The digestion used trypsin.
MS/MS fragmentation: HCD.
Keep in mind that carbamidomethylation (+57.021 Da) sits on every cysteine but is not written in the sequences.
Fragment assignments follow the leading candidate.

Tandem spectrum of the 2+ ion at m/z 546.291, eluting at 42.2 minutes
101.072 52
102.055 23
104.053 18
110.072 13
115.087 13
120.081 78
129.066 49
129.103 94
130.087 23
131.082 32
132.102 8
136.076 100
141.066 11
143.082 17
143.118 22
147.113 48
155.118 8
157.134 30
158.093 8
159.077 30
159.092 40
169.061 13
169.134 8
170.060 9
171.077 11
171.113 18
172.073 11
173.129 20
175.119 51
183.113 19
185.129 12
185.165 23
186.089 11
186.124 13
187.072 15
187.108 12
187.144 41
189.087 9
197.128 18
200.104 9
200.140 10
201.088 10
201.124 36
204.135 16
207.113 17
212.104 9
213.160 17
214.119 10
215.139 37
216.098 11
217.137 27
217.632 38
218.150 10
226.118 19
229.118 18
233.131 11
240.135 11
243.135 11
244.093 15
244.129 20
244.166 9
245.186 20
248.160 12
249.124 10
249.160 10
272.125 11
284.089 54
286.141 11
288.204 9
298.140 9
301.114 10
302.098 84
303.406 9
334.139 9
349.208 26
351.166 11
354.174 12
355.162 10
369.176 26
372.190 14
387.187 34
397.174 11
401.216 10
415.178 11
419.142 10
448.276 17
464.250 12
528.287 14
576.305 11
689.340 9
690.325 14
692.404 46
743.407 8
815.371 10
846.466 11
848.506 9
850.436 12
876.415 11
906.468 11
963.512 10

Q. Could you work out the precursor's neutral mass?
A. Subtract 1.00728 from the m/z and multiply the result by 2: 1090.567 Da.

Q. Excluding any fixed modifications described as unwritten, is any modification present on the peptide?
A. Yes, it is modified: deamidation on N3.

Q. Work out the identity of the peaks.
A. a2 101.072, immonium M 104.053, b2 129.066, y1-H2O 129.103, y1-NH3 130.087, y1 147.113, a3 216.098, b3 244.093, y2 248.160, b4-NH3 284.089, b4 301.114, y3 349.208, y4 448.276, y6 692.404, y9 963.512

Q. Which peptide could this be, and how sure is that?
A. GAN[+0.9840]GVMIVTTK 0.99

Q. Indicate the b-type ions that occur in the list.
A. b2, b3 and b4.

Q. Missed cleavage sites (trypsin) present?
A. None.

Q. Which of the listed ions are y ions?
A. y1, y2, y3, y4, y6 and y9.

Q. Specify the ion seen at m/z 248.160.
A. Peak m/z 248.160 -> y2: the last 2 residues (TK), charge 1+.